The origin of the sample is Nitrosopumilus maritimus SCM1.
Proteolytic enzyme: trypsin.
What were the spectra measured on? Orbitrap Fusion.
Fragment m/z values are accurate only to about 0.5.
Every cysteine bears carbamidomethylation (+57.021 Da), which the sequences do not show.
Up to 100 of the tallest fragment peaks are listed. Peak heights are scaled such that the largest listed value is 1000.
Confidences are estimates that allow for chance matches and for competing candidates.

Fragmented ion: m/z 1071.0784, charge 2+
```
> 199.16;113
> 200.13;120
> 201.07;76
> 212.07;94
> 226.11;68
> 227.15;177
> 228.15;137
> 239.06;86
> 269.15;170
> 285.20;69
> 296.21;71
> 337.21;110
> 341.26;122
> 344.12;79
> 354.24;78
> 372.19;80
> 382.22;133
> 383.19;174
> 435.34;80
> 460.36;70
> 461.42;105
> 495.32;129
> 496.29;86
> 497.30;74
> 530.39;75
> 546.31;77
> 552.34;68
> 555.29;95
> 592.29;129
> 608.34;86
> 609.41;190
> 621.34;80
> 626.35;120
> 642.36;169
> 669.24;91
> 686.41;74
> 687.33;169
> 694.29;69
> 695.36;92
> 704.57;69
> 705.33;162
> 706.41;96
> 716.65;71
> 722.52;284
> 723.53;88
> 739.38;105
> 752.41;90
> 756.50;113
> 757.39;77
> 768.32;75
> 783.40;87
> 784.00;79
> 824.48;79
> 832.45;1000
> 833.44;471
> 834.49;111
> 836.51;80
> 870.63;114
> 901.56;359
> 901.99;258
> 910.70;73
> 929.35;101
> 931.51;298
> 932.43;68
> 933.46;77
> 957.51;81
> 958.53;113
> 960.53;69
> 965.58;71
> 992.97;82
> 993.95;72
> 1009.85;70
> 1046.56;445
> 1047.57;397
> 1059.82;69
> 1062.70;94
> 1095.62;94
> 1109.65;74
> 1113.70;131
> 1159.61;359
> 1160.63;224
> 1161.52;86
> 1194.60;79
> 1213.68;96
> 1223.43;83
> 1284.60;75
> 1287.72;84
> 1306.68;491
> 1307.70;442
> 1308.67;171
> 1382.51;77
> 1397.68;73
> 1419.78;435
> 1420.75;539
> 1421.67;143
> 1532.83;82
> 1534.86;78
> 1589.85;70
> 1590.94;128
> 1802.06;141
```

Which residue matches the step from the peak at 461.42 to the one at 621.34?
The gap is 159.92, which matches cysteine (C) with carbamidomethylation, residue mass 160.03.

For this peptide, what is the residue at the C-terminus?
Lysine, i.e. K.

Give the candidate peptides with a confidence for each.
  ILNPNGIIFIDVPNCSNLK, probability 0.99

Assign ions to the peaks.
- 199.16: a2
- 227.15: b2
- 341.26: b3
- 461.42: y4
- 552.34: b5
- 592.29: b6-17
- 609.41: b6
- 621.34: y5
- 704.57: b7-18
- 705.33: b7-17
- 706.41: b7-17 M+1
- 722.52: b7
- 723.53: b7 M+1
- 832.45: y7
- 833.44: y7 M+1
- 931.51: y8
- 932.43: y8 M+1
- 965.58: b9-17
- 1046.56: y9
- 1095.62: b10
- 1159.61: y10
- 1160.63: y10 M+1
- 1306.68: y11
- 1307.70: y11 M+1
- 1419.78: y12
- 1532.83: y13
- 1589.85: y14

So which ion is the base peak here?
mz=832.45; ion=y7; description=the last 7 residues (PNCSNLK), charge 1+